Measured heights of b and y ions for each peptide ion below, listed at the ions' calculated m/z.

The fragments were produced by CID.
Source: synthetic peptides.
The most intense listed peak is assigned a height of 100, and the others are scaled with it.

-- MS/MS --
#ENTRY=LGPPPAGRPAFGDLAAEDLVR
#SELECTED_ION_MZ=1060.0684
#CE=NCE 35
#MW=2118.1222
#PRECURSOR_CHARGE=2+
# Ion m/z,RA [%],ion
387.271,20,y3
502.298,10,y4
531.298,2,b11++
617.322,2,b13++
631.341,1,y5
673.864,3,b14++
702.378,3,y6
709.383,4,b15++
744.902,2,b16++
746.431,5,b8
765.407,2,y14++
773.415,5,y7
809.423,3,b17++
829.436,1,y16++
843.484,1,b9
866.936,5,b18++
886.499,100,y8
914.521,7,b10
923.478,4,b19++
926.489,1,y18++
973.013,3,b20++
975.016,3,y19++
1001.526,3,y9
1003.526,2,y20++
1118.611,4,b12
1205.616,3,y11
1233.637,94,b13
1276.653,1,y12
1346.722,6,b14
1373.706,7,y13
1417.759,7,b15
1488.796,4,b16
1617.838,15,b17
1732.865,40,b18
1845.949,3,b19
1945.018,10,b20

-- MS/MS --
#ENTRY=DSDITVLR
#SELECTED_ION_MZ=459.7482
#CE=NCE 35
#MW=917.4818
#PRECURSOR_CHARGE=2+
# Ion m/z,RA [%],ion
175.119,13,y1
203.066,17,b2
288.203,17,y2
318.093,28,b3
358.719,3,y6++
387.271,22,y3
402.235,2,y7++
431.177,38,b4
488.319,100,y4
532.225,10,b5
601.403,20,y5
631.293,5,b6
716.430,44,y6
744.377,5,b7

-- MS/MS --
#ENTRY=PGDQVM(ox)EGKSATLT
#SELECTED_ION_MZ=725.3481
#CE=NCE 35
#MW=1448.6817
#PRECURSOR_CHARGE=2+
# Ion m/z,RA [%],ion
233.150,6,y2
270.108,36,b3
398.167,36,b4
477.234,3,y9++
479.719,11,b9++
492.266,6,y5
497.235,83,b5
523.235,14,b10++
526.768,6,y10++
558.753,50,b11++
590.798,6,y11++
609.277,33,b12++
620.361,28,y6
644.271,69,b6
648.311,69,y12++
665.819,100,b13++
677.383,50,y7
773.313,83,b7
806.425,22,y8
830.335,22,b8
953.461,53,y9
958.430,61,b9
1045.462,8,b10
1052.529,22,y10
1116.499,39,b11
1180.588,14,y11
1217.547,17,b12
1352.636,6,y13

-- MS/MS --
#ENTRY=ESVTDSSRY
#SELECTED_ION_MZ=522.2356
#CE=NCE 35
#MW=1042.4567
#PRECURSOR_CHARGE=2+
# Ion m/z,RA [%],ion
182.081,52,y1
217.082,7,b2
316.150,8,b3
338.182,21,y2
364.664,14,y6++
414.198,38,y7++
417.198,12,b4
425.214,45,y3
431.699,43,b8++
457.714,14,y8++
512.246,92,y4
532.225,4,b5
619.257,2,b6
627.273,100,y5
706.289,2,b7
728.321,92,y6
827.389,17,y7
862.390,37,b8

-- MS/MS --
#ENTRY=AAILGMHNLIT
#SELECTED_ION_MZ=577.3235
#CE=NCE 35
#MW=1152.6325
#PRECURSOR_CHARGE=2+
# Ion m/z,RA [%],ion
233.150,3,y2
256.166,1,b3
460.277,2,y4
461.252,32,b9++
517.794,100,b10++
785.397,3,y7
808.413,2,b8
898.482,1,y8
921.497,37,b9
1034.582,8,b10

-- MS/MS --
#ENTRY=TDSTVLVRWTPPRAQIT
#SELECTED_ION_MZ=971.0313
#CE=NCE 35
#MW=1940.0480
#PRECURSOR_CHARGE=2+
# Ion m/z,RA [%],ion
755.412,3,b13++
782.452,8,y7
790.931,1,b14++
819.478,1,y14++
854.960,8,b15++
862.994,100,y15++
872.484,2,b8
883.500,4,y8
911.502,9,b16++
920.507,7,y16++
1069.579,4,y9
1159.611,6,b10

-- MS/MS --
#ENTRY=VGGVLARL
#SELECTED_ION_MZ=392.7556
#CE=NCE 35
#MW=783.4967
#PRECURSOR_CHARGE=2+
# Ion m/z,RA [%],ion
132.102,27,y1
157.097,12,b2
214.119,12,b3
286.200,7,y5++
288.203,7,y2
313.187,69,b4
314.711,7,y6++
327.208,98,b7++
359.240,34,y3
426.271,19,b5
472.324,100,y4
497.308,4,b6
571.393,5,y5
628.414,30,y6
653.409,47,b7
685.436,21,y7

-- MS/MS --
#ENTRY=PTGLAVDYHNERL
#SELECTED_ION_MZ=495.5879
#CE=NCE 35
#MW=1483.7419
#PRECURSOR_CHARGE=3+
# Ion m/z,RA [%],ion
199.108,7,b2
256.129,2,b3
288.203,3,y2
334.677,9,y5++
369.213,4,b4
416.209,100,y6++
417.246,13,y3
440.250,5,b5
473.723,15,y7++
477.738,19,b9++
523.257,11,y8++
531.289,15,y4
534.759,3,b10++
539.319,4,b6
558.775,22,y9++
599.280,1,b11++
615.317,10,y10++
643.828,67,y11++
654.346,28,b7
668.347,11,y5
677.331,24,b12++
694.352,67,y12++
817.409,1,b8
831.411,4,y6
946.438,5,y7
1045.506,1,y8

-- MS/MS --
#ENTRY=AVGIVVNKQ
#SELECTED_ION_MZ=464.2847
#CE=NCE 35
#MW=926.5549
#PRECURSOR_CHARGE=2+
# Ion m/z,RA [%],ion
147.076,21,y1
171.113,27,b2
228.134,15,b3
275.171,4,y2
294.179,4,y5++
341.218,66,b4
350.721,2,y6++
379.232,6,y7++
389.214,21,y3
391.250,48,b8++
428.766,4,y8++
440.287,45,b5
488.283,46,y4
539.355,21,b6
587.351,100,y5
653.398,8,b7
700.435,6,y6
757.457,56,y7
781.493,99,b8

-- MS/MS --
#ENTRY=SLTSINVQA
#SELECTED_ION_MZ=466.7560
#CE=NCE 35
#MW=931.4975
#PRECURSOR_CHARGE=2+
# Ion m/z,RA [%],ion
201.123,36,b2
218.114,16,y2
302.171,4,b3
317.182,24,y3
389.203,40,b4
431.225,100,y4
502.287,60,b5
544.309,12,y5
616.330,20,b6
631.341,8,y6
715.398,36,b7
732.389,16,y7
843.457,24,b8

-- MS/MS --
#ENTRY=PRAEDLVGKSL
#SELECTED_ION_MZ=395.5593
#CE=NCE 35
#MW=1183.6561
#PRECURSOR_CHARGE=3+
# Ion m/z,RA [%],ion
132.102,1,y1
219.134,2,y2
227.624,3,b4++
252.163,42,y5++
254.161,2,b2
285.138,39,b5++
308.705,5,y6++
325.198,2,b3
341.680,69,b6++
347.229,2,y3
404.250,100,y4
454.241,11,b4
483.772,5,b9++
503.319,66,y5
527.288,6,b10++
569.268,31,b5
616.403,5,y6
682.352,72,b6